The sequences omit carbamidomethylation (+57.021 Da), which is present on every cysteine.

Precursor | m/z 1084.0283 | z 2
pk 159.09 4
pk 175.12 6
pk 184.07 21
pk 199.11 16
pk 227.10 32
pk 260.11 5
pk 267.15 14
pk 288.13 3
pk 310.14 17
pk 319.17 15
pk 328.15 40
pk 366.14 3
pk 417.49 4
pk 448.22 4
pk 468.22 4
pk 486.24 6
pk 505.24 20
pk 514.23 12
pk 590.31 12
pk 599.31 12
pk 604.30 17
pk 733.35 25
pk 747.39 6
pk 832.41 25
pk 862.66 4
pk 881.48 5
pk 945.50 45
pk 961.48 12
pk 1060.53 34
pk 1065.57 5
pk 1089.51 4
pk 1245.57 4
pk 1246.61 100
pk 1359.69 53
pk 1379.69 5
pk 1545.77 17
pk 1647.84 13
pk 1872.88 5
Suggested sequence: FFPETWIWDLVEVGESGR, 99%
Chemical formula: C103H143N23O29
Monoisotopic mass: 2166.0422 Da
Error: -0.1 ppm
Source protein: Alpha-2-macroglobulin (LOC106580921, A0A1S3NRT6)
Protein positions: 750-767
Neutral mass: 2166.042 Da
Residues whose order the peaks leave open: F1-T5, S16-G17
Fragment assignments:
1246.61: y11
1359.69: y12
945.50: y9
328.15: int PET
1060.53: y10
227.10: int PE
832.41: y8
733.35: y7
505.24: y5
604.30: y6
1545.77: y13
310.14: int PET-18
199.11: int PE-28
319.17: y3
267.15: a2
514.23: int PETW
175.12: y1
159.09: immonium W
448.22: y4
1089.51: b8-18
288.13: int TW

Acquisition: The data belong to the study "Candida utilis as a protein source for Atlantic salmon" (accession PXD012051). The sample derives from Salmo salar. Sample conditions: material: blood plasma. Protease: trypsin. The spectra were recorded on Q Exactive.